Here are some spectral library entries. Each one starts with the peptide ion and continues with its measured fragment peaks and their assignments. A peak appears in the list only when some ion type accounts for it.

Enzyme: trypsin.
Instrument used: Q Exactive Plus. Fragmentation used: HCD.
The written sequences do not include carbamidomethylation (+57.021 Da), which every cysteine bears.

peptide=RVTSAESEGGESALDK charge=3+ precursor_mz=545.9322
644.334[999] = b6
776.377[834] = y8
129.102[810] = y1-18
229.118[702] = internal LD
147.113[590] = y1
515.296[561] = b5
713.357[400] = b7-18
533.291[353] = y5
130.086[339] = y1-17
262.139[326] = y2
616.341[310] = a6
731.367[275] = b7
199.071[254] = internal ES-18
719.358[243] = y7
446.263[236] = y4
300.155[211] = internal ALD
217.081[188] = internal ES
201.123[188] = internal VT
244.092[176] = internal EGG
487.301[174] = a5
375.226[166] = y3
189.087[157] = internal TS
187.071[151] = internal EG
444.258[136] = b4
860.414[130] = b8
905.422[112] = y9
357.222[111] = b3
173.128[110] = internal VT-28
159.076[96] = internal SA
171.075[93] = internal TS-18
832.421[93] = a8
244.129[83] = y2-18
120.080[81] = b2-17^2+
201.087[76] = internal AE
426.246[75] = b4-18
703.369[74] = a7
992.457[71] = y10
Estimated confidence: high

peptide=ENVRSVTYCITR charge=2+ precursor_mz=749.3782
740.368[999] = precursor-18^2+
999.487[582] = y8
175.118[580] = y1
685.352[542] = b6
684.854[426] = y11^2+
136.075[350] = immonium Y
813.384[303] = y6
1138.559[273] = y9-17
244.092[271] = b2
259.138[261] = y2-17
949.467[228] = b8
912.458[207] = y7
1222.573[200] = b10
1109.488[200] = b9
1323.627[169] = b11
499.258[161] = b4
712.338[160] = y5
786.395[131] = b7
133.043[130] = immonium C(cam)
226.082[130] = b2-18
676.339[122] = y11-17^2+
276.166[102] = y2
112.087[98] = immonium R-17
1237.623[90] = y10-17
201.123[89] = internal VT
586.290[83] = b5
372.223[81] = y3-17
549.277[79] = y4
187.107[77] = internal SV
578.291[74] = y9^2+
169.098[73] = internal SV-18
343.162[73] = b3
Estimated confidence: high

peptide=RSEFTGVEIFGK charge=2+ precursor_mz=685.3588
906.426[999] = b8
351.201[465] = y3
1019.510[362] = b9
1166.577[200] = b10
1138.584[197] = a10
777.385[190] = b7
678.316[160] = b6
991.515[132] = a9
1223.600[118] = b11
878.432[116] = a8
464.285[110] = y4
676.847[90] = precursor-17^2+
749.395[87] = a7
889.400[74] = b8-17
676.351[51] = precursor-18^2+
593.327[49] = y5
373.180[46] = b3
389.196[44] = b7^2+
453.715[42] = b8^2+
Estimated confidence: high

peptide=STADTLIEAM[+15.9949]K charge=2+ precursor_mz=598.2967
86.097[999] = immonium L/I
129.102[698] = y1-18
84.081[602] = immonium K-17
171.076[419] = b2-18
161.091[392] = a2
147.112[388] = y1
189.086[360] = b2
607.309[277] = y5
130.086[255] = y1-17
242.113[211] = b3-18
365.183[190] = y3
494.226[179] = y4
102.055[165] = immonium E
543.314[153] = y5-64
294.147[151] = y2
872.475[145] = y8-64
943.508[125] = y9-64
84.045[116] = immonium E-18
936.472[115] = y8
288.118[113] = internal TAD
720.397[111] = y6
821.449[106] = y7
1007.507[94] = y9
656.399[91] = y6-64
301.187[71] = y3-64
Estimated confidence: high